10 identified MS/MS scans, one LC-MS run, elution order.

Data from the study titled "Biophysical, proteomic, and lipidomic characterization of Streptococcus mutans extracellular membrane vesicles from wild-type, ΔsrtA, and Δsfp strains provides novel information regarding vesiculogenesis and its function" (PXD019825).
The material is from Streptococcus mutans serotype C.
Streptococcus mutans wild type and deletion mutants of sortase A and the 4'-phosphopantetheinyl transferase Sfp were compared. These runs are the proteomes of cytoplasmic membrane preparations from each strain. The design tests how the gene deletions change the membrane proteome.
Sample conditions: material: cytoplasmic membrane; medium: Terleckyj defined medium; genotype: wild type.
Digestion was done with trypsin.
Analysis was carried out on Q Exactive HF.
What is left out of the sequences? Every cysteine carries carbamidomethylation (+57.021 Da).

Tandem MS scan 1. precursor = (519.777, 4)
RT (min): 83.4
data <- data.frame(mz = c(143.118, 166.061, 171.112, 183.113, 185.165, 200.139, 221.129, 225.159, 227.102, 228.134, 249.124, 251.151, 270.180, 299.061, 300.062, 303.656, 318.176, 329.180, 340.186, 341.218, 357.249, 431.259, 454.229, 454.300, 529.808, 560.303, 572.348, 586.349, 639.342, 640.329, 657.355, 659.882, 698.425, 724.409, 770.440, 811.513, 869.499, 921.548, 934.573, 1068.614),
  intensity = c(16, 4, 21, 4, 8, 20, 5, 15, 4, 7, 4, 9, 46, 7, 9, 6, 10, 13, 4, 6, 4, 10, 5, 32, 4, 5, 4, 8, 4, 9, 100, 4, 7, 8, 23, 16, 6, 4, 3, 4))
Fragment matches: 251.15 b2 +IH | 529.81 b9²⁺ | 586.35 b10²⁺ +L | 659.88 b11²⁺ +F | 724.41 b12²⁺ +E
Putative peptide: IHEKRPLSPLFEFTTFN
P(correct): 90%

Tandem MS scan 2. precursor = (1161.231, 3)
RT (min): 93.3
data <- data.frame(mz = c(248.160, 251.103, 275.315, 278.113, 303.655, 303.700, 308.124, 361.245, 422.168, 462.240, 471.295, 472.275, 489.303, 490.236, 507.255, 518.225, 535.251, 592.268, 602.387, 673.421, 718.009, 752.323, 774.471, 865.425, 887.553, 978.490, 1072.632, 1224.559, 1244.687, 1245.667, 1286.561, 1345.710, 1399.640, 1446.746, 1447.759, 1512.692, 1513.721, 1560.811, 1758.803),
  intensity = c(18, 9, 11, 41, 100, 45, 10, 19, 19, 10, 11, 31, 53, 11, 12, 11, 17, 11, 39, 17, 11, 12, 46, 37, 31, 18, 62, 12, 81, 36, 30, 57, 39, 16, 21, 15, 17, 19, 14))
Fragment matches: 248.16 y2 +TK | 361.25 y3 +L | 489.30 y4 +Q | 602.39 y5 +I | 673.42 y6 +A | 774.47 y7 +T | 887.55 y8 +L | 1072.63 y10 +GQ | 1244.69 y12 +GD | 1345.71 y13 +T | 1560.81 y15 +NT | 308.12 b3 +SGY | 422.17 b4 +N | 535.25 b5 +L | 592.27 b6 +G | 1286.56 b13 | 1399.64 b14 +I | 1758.80 b17 +IMD | 471.30 y4-H2O | 472.28 y4-NH3 | 518.23 b5-NH3 | 507.26 a5 | 278.11 YN internal
Putative peptide: SGYNLGGEQSGHVIIMDYNTTGDGQLTAIQLTK
P(correct): 99%

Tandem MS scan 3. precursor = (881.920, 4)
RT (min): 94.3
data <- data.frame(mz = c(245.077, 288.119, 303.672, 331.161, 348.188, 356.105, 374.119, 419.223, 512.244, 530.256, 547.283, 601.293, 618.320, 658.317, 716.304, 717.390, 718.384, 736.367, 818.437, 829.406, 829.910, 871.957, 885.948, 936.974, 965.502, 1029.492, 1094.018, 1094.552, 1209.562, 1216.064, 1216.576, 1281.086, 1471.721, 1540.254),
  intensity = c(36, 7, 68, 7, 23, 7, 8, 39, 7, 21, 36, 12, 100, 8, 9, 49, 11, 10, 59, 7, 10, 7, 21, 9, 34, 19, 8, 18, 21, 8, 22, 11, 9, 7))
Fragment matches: 348.19 y3 +NSK | 419.22 y4 +A | 547.28 y5 +Q | 618.32 y6 +A | 717.39 y7 +V | 818.44 y8 +T | 965.50 y9 +F | 1094.55 y10 +E | 1209.56 y11 +D | 601.29 b5 | 658.32 b6 +G | 1471.72 b13 | 736.37 b13²⁺ | 829.41 b14²⁺ +W | 885.95 b15²⁺ +L | 1029.49 b18²⁺ +TAD | 1094.02 b19²⁺ +E | 1216.06 b21²⁺ +ED | 331.16 y3-NH3 | 530.26 y5-NH3 | 245.08 DE internal | 288.12 ETG internal | 356.11 DEE-H2O internal | 374.12 DEE internal | 829.91 b14²⁺ M+1 | 1216.58 b21²⁺ M+1
Putative peptide: VDRETGKVTNEIEWLTADEEDEFTVAQANSK
P(correct): 99%

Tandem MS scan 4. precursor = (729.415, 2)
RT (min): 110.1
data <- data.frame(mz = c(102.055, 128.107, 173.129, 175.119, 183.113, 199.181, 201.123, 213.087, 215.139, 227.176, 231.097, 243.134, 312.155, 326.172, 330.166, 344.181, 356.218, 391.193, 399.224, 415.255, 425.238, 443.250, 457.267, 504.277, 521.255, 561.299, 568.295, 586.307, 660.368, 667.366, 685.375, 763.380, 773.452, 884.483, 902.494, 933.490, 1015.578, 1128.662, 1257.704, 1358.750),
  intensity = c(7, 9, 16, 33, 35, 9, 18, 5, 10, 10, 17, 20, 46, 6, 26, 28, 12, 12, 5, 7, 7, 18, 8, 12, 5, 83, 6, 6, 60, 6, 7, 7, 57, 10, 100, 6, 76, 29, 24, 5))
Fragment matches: 175.12 y1 +R | 391.19 y3 +TD | 504.28 y4 +L | 561.30 y5 +G | 660.37 y6 +V | 773.45 y7 +L | 902.49 y8 +E | 1015.58 y9 +L | 1128.66 y10 +L | 1257.70 y11 +E | 1358.75 y12 +T | 201.12 b2 +VT | 330.17 b3 +E | 443.25 b4 +L | 685.38 b6 +LE | 884.48 y8-H2O | 183.11 b2-H2O | 312.16 b3-H2O | 425.24 b4-H2O | 667.37 b6-H2O | 173.13 a2 | 415.26 a4 | 199.18 LL-CO internal | 213.09 TE-H2O internal | 215.14 LT internal | 227.18 LL internal | 231.10 TE internal | 243.13 EL internal | 326.17 TEL-H2O internal | 344.18 TEL internal | 356.22 ELL internal | 399.22 ELVG internal | 457.27 TELL internal | 102.06 immonium E
Putative peptide: VTELLELVGLTDR
P(correct): 99%

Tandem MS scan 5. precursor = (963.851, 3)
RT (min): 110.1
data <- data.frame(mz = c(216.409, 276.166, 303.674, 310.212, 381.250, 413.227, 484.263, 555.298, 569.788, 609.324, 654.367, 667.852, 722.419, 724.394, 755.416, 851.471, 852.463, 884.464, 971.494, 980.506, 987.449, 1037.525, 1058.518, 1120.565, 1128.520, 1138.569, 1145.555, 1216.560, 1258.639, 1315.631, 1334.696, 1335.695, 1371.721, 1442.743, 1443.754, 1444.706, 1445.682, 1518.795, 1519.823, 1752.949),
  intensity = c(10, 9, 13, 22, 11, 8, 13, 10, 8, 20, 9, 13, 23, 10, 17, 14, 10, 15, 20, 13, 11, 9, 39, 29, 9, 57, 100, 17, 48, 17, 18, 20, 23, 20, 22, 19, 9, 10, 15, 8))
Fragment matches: 276.17 y2 +TR | 413.23 y3 +H | 484.26 y4 +A | 555.30 y5 +A | 654.37 y6 +V | 755.42 y7 +T | 884.46 y8 +E | 971.49 y9 +S | 1058.52 y10 +S | 1145.56 y11 +S | 1258.64 y12 +I | 1371.72 y13 +L | 1442.74 y14 +A | 722.42 b7 | 851.47 b8 +E | 980.51 b9 +E | 1037.53 b10 +G | 1138.57 b11 +T | 569.79 b11²⁺ | 1334.70 b13 +PV | 667.85 b13²⁺ | 724.39 b14²⁺ +L | 1128.52 y11-NH3 | 1120.57 b11-H2O | 310.21 PVL internal | 381.25 PVLA internal | 1335.70 b13 M+1 | 1443.75 y14 M+1
Putative peptide: HGTISLIEEGTPVLALISSSETVAAHTR
P(correct): 99%

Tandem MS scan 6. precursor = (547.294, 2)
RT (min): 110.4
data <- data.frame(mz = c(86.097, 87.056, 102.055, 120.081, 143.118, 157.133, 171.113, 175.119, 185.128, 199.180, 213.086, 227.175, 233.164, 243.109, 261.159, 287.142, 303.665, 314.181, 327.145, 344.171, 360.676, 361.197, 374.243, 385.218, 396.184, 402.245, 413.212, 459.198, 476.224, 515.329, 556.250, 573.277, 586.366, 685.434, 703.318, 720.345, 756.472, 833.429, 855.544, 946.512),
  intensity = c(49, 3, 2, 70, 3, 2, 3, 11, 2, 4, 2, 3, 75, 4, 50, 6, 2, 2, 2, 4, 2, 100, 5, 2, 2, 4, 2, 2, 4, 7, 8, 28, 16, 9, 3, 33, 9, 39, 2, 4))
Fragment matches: 175.12 y1 +R | 361.20 y2 +W | 476.22 y3 +D | 573.28 y4 +P | 287.14 y4²⁺ | 720.35 y5 +F | 360.68 y5²⁺ | 833.43 y6 +I | 946.51 y7 +L | 261.16 b2 +FL | 374.24 b3 +I | 344.17 y2-NH3 | 459.20 y3-NH3 | 556.25 y4-NH3 | 703.32 y5-NH3 | 233.16 a2 | 199.18 LI-CO internal | 213.09 PD internal | 227.18 LI internal | 86.10 immonium L/I | 120.08 immonium F
Putative peptide: FLIFPDWR
P(correct): 99%
Looks chimeric with: AGNVALEEVAVALNIR, charge 3, m/z 546.98; its peaks: 243.11 b3 | 402.25 y3 | 413.21 b5 | 515.33 y4 | 586.37 y5 | 685.43 y6 | 756.47 y7 | 855.54 y8

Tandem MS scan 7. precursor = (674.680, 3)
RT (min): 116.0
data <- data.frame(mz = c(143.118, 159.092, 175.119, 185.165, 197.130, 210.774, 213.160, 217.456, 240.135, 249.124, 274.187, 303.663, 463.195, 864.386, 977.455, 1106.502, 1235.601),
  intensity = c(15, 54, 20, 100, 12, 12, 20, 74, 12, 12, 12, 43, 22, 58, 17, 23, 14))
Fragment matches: 864.39 y8 | 977.46 y9 +L | 1106.50 y10 +E | 213.16 b2 +LV | 185.17 a2 | 463.20 FEW internal | 159.09 immonium W
Putative peptide: LVFEWLKELGGVDEMEK
P(correct): 90%

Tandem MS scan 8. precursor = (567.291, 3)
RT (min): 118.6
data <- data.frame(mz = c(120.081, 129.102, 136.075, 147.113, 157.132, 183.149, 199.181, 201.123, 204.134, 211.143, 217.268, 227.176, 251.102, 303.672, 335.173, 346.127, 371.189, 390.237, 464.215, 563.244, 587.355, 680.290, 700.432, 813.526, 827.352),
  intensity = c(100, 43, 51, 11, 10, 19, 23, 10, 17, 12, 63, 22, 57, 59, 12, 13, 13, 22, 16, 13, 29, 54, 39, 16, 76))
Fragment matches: 147.11 y1 +K | 204.13 y2 +G | 335.17 y3 +M | 464.22 y4 +E | 680.29 y6 +SE | 827.35 y7 +F | 227.18 b2 +IL | 390.24 b3 +Y | 129.10 y1-H2O | 199.18 a2 | 371.19 LQE internal | 120.08 immonium F | 136.08 immonium Y
Putative peptide: ILYLQEIFSEEMGK
P(correct): 99%

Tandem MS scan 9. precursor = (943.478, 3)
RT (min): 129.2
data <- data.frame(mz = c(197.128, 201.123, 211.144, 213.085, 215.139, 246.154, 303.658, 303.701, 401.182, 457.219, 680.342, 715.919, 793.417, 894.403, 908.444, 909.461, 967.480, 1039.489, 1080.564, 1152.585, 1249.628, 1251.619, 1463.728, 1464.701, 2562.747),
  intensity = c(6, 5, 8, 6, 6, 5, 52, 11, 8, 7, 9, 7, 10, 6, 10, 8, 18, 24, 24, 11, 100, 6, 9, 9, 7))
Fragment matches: 680.34 y6 | 793.42 y7 +I | 908.44 y8 +D | 1039.49 y9 +M | 1152.59 y10 +L | 1249.63 y11 +P | 1463.73 y13 +DV | 967.48 b9 | 1080.56 b10 +I | 197.13 PV internal | 201.12 IS internal | 211.14 PL internal | 401.18 WVD internal
Putative peptide: YKAGTSYPVIWVDVPLMDISSSMIR
P(correct): 90%

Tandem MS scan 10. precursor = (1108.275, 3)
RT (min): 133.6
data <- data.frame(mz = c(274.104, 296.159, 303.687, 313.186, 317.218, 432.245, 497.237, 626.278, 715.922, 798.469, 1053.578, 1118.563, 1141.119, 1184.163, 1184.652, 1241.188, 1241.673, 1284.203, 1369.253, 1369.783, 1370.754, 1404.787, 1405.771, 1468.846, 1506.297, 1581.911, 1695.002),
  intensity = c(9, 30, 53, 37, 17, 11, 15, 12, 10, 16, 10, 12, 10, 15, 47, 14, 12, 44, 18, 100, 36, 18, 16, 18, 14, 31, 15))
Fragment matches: 317.22 y3 +AVK | 432.25 y4 +D | 798.47 y8 | 1369.78 y14 | 1468.85 y15 +V | 1581.91 y16 +L | 1695.00 y17 +I | 1184.16 y23²⁺ | 1284.20 y25²⁺ +SL | 1369.25 y27²⁺ +GL | 1404.79 y28²⁺ +A | 313.19 b3 +QAL | 296.16 b3-NH3 | 497.24 b5-H2O | 626.28 b7-NH3 | 274.10 SDA internal
Putative peptide: QALSDAGLSLSEIDEVILVGGSTRIPAVVDAVK
P(correct): 90%